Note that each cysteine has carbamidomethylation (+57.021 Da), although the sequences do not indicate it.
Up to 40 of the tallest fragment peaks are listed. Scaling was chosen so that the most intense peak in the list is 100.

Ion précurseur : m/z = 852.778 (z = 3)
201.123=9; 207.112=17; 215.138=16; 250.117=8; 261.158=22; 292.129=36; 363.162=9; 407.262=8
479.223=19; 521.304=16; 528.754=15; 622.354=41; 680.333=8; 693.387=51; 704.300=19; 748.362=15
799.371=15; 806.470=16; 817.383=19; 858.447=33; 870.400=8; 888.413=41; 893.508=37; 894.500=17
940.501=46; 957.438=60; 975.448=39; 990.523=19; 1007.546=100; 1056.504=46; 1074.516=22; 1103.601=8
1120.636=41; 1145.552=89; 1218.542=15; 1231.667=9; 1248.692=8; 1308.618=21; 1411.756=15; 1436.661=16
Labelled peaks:
mz,ion
201.123,SL internal
250.117,a2
261.158,y4²⁺
292.129,YQ internal
363.162,AYQ internal
407.262,y3
479.223,b9-H2O²⁺
521.304,y4
528.754,b10-H2O²⁺
622.354,y5
693.387,y6
704.300,b6
799.371,b7-H2O
806.470,y7
817.383,b7
870.400,b8-H2O
888.413,b8
893.508,y8
957.438,b9-H2O
975.448,b9
990.523,y9-NH3
1007.546,y9
1056.504,b10-H2O
1074.516,b10
1103.601,y10-NH3
1120.636,y10
1145.552,b11
1231.667,y11-NH3
1248.692,y11
1308.618,b12
1411.756,y12
1436.661,b13
Rank 1: NYTTHSLASVAYQINSLATNFLK [99%]
Chemical formula: C115H178N30O36
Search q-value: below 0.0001
Protein: ABI2 (MEDL_44648, A0A8S3TDQ9)
Location: 52-74
Neutral mass: 2555.312 Da
Order taken from the database: N1-S6, F21-K23

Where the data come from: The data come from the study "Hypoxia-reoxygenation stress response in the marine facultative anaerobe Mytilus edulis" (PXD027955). The sample comes from Mytilus edulis. Enzyme: trypsin. These spectra were measured on Q Exactive.